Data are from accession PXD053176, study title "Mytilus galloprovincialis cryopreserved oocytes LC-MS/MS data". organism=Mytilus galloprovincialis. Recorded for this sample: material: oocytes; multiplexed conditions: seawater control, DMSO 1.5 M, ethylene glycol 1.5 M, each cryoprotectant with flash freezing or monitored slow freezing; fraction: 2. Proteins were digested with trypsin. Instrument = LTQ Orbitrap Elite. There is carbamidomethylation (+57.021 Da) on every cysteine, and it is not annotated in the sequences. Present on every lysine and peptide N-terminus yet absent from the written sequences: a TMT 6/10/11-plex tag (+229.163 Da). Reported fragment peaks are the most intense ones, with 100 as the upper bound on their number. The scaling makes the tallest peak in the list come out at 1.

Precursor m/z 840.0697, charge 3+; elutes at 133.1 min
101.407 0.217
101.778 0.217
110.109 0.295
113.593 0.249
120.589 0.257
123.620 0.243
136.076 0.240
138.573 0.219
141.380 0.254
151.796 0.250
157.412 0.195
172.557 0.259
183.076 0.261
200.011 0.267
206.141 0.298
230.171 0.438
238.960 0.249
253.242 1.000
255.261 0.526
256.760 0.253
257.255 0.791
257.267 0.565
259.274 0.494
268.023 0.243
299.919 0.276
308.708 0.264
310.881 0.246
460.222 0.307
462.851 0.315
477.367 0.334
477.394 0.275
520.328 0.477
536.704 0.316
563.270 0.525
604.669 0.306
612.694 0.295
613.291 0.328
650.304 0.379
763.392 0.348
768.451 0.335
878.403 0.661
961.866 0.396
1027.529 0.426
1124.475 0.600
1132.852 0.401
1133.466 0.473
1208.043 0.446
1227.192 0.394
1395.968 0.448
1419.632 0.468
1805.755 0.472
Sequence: SMDSLDMDTEVTETDVSGK
Certainty: leaning, 80%
Other possibilities: none of these (doubtful, 20%)
Peak annotations:
y3: 520.33
b3: 563.27
b4: 650.30
b5: 763.39
b6: 878.40
b8: 1124.48
cleaved tag: 230.17